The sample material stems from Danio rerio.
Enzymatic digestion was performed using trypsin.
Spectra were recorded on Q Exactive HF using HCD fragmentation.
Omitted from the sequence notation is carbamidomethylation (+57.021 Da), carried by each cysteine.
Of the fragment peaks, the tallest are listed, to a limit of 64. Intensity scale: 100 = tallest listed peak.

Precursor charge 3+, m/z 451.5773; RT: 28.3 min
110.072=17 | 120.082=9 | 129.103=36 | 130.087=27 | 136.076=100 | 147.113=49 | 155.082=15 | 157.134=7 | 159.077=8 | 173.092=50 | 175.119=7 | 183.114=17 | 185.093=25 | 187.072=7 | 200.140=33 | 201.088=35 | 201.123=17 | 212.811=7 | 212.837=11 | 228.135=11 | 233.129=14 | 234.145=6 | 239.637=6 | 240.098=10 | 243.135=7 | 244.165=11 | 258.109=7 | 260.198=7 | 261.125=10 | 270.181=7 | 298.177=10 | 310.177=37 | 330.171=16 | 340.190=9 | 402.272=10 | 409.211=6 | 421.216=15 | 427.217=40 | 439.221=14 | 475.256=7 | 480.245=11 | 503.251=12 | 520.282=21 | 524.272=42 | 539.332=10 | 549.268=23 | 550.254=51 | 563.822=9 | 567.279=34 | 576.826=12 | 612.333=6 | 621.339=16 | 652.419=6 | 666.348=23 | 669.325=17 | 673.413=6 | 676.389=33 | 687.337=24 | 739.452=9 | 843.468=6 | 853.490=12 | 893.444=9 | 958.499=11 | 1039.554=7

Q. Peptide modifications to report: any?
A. The answer is no.

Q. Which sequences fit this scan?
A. AELGENSLHAAIK [secure]

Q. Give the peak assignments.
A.
173.092 a2
147.113 y1
129.103 y1-H2O
201.088 b2
130.087 y1-NH3
520.282 y10(2+)
110.072 Imm-H
853.490 y8
576.826 y11(2+)
539.332 y5
402.272 y4
739.452 y7
1039.554 y10
260.198 y2
652.419 y6